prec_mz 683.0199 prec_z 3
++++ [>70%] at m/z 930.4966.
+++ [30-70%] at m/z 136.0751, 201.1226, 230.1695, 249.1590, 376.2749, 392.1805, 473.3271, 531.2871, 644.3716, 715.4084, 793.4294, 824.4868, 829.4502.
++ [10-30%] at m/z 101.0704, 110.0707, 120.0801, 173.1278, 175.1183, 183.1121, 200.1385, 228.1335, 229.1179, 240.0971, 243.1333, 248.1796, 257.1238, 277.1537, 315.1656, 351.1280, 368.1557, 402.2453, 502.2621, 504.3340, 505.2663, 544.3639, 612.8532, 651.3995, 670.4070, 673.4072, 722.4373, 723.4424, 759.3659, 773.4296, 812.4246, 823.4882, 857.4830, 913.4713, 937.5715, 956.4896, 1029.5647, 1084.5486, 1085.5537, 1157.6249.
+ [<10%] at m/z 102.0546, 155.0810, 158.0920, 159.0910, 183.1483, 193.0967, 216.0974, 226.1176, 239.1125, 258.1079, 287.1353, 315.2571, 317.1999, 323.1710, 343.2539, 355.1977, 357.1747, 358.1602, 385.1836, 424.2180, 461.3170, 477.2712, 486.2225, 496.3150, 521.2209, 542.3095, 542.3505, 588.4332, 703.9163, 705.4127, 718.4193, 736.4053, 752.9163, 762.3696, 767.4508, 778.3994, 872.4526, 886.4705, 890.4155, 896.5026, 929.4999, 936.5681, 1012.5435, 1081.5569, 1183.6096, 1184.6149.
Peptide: LYDIEQQQVTNALENIR
Estimated confidence: almost certain, 99%
Other contenders: none
Mass error: -0.2 ppm
Measured neutral mass: 2046.038 Da
Order taken from the database: L1-Y2, E5-Q6, N15-I16
Peak assignments: 101.07 (Imm-Q), 102.05 (Imm-E), 136.08 (Imm-Y), 158.09 (y1-17), 175.12 (y1), 249.16 (a2), 277.15 (b2), 287.14 (int. TNA), 315.17 (int. VTN), 357.17 (int. LEN), 358.16 (int. DIE), 385.18 (int. QQQ), 392.18 (b3), 402.25 (y3), 477.27 (a4), 505.27 (b4), 521.22 (int. YDIE), 531.29 (y4), 644.37 (y5), 715.41 (y6), 762.37 (b6), 812.42 (y7-17), 829.45 (y7), 890.42 (b7), 913.47 (y8-17), 930.50 (y8), 1012.54 (y9-17), 1029.56 (y9), 1157.62 (y10)

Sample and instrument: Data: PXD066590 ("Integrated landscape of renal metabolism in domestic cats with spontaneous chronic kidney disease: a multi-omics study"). Sample species: Felis catus. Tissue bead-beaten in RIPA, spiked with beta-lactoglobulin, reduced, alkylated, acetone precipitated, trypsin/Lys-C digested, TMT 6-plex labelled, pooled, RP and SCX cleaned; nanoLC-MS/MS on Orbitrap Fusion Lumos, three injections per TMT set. Conditions of this sample: material: kidney cortex. Proteolysis was carried out with trypsin. Which instrument? Orbitrap Fusion Lumos.